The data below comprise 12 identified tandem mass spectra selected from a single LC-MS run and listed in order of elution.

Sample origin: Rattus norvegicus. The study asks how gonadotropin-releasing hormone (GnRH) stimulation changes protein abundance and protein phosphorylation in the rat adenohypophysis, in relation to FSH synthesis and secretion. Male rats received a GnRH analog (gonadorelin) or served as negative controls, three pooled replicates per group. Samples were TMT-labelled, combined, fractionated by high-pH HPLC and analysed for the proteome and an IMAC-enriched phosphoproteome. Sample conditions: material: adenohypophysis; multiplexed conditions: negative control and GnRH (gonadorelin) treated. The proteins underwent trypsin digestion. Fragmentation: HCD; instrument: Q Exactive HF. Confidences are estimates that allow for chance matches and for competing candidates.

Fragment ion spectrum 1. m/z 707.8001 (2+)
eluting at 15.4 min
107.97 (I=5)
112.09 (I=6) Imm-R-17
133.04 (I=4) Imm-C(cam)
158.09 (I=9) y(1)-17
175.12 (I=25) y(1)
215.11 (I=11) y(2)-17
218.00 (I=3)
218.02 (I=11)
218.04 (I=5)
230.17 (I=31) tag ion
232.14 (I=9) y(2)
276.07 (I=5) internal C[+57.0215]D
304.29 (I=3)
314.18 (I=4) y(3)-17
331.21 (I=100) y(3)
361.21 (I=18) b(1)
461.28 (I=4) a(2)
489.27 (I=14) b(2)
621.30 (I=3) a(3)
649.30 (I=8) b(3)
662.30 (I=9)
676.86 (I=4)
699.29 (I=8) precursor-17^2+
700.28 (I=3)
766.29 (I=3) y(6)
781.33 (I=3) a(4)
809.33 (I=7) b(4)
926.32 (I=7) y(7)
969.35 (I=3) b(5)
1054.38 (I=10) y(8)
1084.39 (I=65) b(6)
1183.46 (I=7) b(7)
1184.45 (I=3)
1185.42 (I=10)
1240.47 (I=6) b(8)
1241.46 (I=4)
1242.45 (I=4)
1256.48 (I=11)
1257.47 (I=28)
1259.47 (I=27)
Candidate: [+229.1629]-MQC[+57.0215]C[+57.0215]C[+57.0215]DVGR
Confidence: secure
Modified residues: a TMT 6/10/11-plex tag on the N-terminus, carbamidomethylation on C3, carbamidomethylation on C4 and carbamidomethylation on C5
Chemical formula: C50[13C]4H92N17[15N]O18S4
Neutral mass: 1413.586 Da

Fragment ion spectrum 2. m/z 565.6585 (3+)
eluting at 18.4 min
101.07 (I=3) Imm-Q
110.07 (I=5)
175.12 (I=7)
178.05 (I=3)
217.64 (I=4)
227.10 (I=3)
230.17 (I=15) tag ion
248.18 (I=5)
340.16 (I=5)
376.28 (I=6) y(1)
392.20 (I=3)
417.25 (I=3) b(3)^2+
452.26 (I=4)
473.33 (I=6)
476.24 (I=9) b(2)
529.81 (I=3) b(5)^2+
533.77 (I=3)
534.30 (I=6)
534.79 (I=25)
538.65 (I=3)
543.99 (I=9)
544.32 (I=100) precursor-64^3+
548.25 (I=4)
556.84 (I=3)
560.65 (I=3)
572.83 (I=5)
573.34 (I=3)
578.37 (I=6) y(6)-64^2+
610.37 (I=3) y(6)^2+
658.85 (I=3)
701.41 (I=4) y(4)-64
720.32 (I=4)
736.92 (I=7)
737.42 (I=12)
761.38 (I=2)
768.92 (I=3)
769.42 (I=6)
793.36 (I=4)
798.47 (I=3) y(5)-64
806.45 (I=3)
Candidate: [+229.1629]-MDK[+229.1629]PQNM[+15.9949]K[+229.1629]
Confidence: probable
Modified residues: a TMT 6/10/11-plex tag on the N-terminus, a TMT 6/10/11-plex tag on K3, oxidation on M7 and a TMT 6/10/11-plex tag on K8
Chemical formula: C64[13C]12H130N15[15N]3O20S2
Neutral mass: 1693.954 Da

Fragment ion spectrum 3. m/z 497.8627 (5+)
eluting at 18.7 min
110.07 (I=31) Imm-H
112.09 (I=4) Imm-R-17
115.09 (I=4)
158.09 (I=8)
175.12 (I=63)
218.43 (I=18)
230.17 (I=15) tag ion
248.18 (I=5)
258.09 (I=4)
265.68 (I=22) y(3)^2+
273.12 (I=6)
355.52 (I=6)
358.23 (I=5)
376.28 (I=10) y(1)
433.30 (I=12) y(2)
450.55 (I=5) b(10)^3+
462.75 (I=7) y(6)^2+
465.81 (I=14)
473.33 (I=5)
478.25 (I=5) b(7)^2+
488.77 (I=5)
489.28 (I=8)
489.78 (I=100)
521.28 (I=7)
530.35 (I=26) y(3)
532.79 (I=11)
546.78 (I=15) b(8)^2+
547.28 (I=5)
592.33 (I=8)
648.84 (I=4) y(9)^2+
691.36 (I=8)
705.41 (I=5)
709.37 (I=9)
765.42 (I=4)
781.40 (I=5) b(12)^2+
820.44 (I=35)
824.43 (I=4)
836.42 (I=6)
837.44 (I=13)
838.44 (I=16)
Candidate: [+229.1629]-SRPAGC[+57.0215]PHPC[+57.0215]VLPC[+57.0215]HPGK[+229.1629]
Confidence: probable
Modified residues: a TMT 6/10/11-plex tag on the N-terminus, carbamidomethylation on C6, carbamidomethylation on C10, carbamidomethylation on C14 and a TMT 6/10/11-plex tag on K18
Chemical formula: C101[13C]8H175N31[15N]2O27S3
Neutral mass: 2484.277 Da

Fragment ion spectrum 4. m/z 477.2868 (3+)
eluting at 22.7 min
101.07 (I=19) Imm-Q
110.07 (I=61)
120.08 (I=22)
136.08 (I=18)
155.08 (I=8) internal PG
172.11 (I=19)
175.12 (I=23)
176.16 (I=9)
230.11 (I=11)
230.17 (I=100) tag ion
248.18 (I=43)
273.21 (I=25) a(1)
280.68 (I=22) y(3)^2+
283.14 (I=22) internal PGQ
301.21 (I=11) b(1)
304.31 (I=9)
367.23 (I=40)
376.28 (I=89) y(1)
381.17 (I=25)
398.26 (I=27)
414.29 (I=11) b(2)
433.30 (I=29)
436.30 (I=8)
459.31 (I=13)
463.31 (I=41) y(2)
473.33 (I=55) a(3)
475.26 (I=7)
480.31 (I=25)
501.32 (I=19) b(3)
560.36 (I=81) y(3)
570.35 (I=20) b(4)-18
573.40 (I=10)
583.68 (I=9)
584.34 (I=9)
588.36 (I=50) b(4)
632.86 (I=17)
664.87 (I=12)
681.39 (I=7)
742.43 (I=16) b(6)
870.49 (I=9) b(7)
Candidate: [+229.1629]-ALSSPGQPSK[+229.1629]
Confidence: secure
Modified residues: a TMT 6/10/11-plex tag on the N-terminus and a TMT 6/10/11-plex tag on K10
Chemical formula: C57[13C]8H110N14[15N]2O19
Neutral mass: 1428.839 Da

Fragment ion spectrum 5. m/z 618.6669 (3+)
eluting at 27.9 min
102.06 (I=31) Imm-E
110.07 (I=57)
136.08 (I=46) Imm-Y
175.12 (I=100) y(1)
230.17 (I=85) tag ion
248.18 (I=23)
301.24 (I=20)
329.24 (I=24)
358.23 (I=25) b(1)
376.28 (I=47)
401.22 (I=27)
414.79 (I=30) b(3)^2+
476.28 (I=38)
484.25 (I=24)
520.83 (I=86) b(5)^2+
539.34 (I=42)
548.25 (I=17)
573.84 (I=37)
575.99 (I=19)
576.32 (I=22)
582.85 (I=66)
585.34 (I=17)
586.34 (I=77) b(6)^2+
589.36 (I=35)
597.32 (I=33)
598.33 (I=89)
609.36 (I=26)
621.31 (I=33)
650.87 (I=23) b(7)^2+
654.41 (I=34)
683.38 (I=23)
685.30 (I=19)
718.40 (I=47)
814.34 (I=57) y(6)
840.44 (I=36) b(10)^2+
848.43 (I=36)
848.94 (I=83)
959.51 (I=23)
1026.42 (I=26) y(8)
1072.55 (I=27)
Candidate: [+229.1629]-QIK[+229.1629]PDMESYER
Confidence: secure
Modified residues: a TMT 6/10/11-plex tag on the N-terminus and a TMT 6/10/11-plex tag on K3
Chemical formula: C75[13C]8H134N18[15N]2O25S
Neutral mass: 1852.979 Da

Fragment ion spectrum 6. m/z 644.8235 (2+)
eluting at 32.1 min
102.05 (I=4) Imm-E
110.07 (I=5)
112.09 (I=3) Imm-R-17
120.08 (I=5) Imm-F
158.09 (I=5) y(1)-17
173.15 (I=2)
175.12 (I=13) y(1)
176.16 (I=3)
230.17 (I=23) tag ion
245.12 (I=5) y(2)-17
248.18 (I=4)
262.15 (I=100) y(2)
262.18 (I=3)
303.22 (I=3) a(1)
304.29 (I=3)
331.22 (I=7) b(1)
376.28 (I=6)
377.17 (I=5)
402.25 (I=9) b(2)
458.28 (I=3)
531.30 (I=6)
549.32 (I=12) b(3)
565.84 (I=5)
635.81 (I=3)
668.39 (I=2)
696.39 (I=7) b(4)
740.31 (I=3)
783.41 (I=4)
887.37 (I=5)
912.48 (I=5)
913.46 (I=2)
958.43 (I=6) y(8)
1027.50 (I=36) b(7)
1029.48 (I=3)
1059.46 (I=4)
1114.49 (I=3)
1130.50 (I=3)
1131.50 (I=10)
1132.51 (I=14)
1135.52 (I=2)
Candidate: [+229.1629]-TAFFSEDSR
Confidence: secure
Modified residues: a TMT 6/10/11-plex tag on the N-terminus
Chemical formula: C54[13C]4H86N13[15N]O19
Neutral mass: 1287.632 Da

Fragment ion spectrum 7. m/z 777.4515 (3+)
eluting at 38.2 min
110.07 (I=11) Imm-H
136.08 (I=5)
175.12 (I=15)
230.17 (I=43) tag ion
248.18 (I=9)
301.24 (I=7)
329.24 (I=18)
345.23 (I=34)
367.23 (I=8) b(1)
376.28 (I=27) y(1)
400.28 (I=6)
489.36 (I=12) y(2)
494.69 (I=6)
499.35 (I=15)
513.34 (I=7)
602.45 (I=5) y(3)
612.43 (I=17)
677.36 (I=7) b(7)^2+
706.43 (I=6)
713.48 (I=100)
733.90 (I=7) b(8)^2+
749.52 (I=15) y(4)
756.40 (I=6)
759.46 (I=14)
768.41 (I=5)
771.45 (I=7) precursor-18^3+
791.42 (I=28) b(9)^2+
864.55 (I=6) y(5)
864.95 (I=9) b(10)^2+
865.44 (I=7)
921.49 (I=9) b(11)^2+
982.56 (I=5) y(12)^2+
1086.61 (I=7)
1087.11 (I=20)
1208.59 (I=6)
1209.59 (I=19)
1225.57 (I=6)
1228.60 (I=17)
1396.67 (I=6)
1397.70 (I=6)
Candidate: [+229.1629]-HQEK[+229.1629]EENLDFIIK[+229.1629]
Confidence: secure
Modified residues: a TMT 6/10/11-plex tag on the N-terminus, a TMT 6/10/11-plex tag on K4 and a TMT 6/10/11-plex tag on K13
Chemical formula: C97[13C]12H175N22[15N]3O30
Neutral mass: 2329.333 Da

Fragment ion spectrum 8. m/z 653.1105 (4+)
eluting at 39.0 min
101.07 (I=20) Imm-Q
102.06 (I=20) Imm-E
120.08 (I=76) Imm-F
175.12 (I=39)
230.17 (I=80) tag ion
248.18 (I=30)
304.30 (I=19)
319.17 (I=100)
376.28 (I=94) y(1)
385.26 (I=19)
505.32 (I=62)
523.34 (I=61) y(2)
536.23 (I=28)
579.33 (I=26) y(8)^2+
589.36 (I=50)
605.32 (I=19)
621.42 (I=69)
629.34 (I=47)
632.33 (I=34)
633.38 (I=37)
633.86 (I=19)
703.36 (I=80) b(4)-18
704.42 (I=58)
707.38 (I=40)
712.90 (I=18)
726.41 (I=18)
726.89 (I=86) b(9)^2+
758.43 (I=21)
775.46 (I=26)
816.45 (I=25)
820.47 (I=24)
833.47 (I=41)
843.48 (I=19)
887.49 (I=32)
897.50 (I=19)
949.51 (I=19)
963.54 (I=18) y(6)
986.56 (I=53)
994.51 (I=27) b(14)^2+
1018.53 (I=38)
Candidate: [+229.1629]-FQESTSEGK[+229.1629]PPPEDVFK[+229.1629]
Confidence: probable
Modified residues: a TMT 6/10/11-plex tag on the N-terminus, a TMT 6/10/11-plex tag on K9 and a TMT 6/10/11-plex tag on K17
Chemical formula: C110[13C]12H188N23[15N]3O36
Neutral mass: 2608.413 Da

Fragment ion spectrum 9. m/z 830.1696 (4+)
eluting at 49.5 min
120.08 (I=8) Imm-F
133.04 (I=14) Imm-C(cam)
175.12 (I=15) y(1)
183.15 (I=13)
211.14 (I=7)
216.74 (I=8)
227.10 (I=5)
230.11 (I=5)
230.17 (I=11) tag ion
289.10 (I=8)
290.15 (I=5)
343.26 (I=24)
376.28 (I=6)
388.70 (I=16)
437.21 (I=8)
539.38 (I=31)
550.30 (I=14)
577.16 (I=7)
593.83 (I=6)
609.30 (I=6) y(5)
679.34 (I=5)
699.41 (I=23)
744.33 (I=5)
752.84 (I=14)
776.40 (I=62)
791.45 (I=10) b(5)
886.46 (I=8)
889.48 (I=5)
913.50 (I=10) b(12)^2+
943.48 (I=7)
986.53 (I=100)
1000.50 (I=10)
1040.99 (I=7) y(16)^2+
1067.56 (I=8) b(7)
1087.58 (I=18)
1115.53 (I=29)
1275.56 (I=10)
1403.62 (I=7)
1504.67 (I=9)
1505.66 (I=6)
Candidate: [+229.1629]-AFTELFEVAC[+57.0215]AK[+229.1629]PPPM[+15.9949]GLC[+57.0215]DYPSSR
Confidence: probable
Modified residues: a TMT 6/10/11-plex tag on the N-terminus, carbamidomethylation on C10, a TMT 6/10/11-plex tag on K12, oxidation on M16 and carbamidomethylation on C19
Chemical formula: C142[13C]8H231N33[15N]2O43S3
Neutral mass: 3316.649 Da

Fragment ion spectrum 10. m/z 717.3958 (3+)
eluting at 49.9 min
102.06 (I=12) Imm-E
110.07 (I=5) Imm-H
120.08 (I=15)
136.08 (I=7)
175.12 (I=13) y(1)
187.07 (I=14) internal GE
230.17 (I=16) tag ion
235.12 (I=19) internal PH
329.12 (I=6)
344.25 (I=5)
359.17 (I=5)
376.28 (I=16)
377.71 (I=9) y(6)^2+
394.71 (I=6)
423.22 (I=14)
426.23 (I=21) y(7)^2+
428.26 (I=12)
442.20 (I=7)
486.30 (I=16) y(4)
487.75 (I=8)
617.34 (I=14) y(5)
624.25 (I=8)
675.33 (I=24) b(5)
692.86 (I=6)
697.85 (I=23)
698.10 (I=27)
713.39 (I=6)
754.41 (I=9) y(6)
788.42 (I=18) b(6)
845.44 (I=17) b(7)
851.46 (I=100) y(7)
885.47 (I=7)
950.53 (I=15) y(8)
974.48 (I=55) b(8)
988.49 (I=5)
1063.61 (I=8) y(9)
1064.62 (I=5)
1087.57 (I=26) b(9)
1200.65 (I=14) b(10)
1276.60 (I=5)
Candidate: [+229.1629]-MAAGDLGELLVPHMPTIR
Confidence: secure
Modified residues: a TMT 6/10/11-plex tag on the N-terminus
Chemical formula: C92[13C]4H161N24[15N]O26S2
Neutral mass: 2149.166 Da

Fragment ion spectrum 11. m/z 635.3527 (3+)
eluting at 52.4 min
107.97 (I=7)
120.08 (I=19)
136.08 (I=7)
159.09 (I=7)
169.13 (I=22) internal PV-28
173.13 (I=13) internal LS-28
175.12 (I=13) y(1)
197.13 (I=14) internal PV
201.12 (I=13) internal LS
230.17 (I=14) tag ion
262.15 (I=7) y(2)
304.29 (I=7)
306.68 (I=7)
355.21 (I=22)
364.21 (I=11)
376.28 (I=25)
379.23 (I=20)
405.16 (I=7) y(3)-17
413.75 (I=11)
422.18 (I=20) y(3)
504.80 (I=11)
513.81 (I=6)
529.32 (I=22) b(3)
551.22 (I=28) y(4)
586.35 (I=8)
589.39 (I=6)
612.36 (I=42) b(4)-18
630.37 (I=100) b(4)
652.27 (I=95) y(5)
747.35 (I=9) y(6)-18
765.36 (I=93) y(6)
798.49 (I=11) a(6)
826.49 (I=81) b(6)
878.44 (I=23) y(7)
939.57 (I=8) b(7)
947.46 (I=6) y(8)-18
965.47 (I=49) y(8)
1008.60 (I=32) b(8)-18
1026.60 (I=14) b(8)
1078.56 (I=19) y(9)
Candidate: [+229.1629]-EGLTPVLSLLTEC[+57.0215]SR
Confidence: secure
Modified residues: a TMT 6/10/11-plex tag on the N-terminus and carbamidomethylation on C13
Chemical formula: C79[13C]4H143N20[15N]O27S
Neutral mass: 1903.036 Da

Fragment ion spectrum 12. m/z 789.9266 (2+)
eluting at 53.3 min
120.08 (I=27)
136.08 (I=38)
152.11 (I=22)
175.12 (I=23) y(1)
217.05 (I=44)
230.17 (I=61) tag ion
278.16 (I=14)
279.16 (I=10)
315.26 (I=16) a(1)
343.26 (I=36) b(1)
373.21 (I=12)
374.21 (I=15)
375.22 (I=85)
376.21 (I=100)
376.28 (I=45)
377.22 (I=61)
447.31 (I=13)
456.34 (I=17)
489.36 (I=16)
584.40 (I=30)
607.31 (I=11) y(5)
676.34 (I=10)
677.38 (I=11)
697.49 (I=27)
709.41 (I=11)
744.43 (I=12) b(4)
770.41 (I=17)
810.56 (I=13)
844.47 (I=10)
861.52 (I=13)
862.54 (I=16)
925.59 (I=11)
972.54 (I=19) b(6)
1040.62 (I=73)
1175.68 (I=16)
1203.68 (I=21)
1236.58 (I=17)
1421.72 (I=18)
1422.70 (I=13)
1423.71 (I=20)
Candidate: [+229.1629]-LC[+57.0215]QLVEVMMAR
Confidence: probable
Modified residues: a TMT 6/10/11-plex tag on the N-terminus and carbamidomethylation on C2
Chemical formula: C64[13C]4H120N17[15N]O18S3
Neutral mass: 1577.839 Da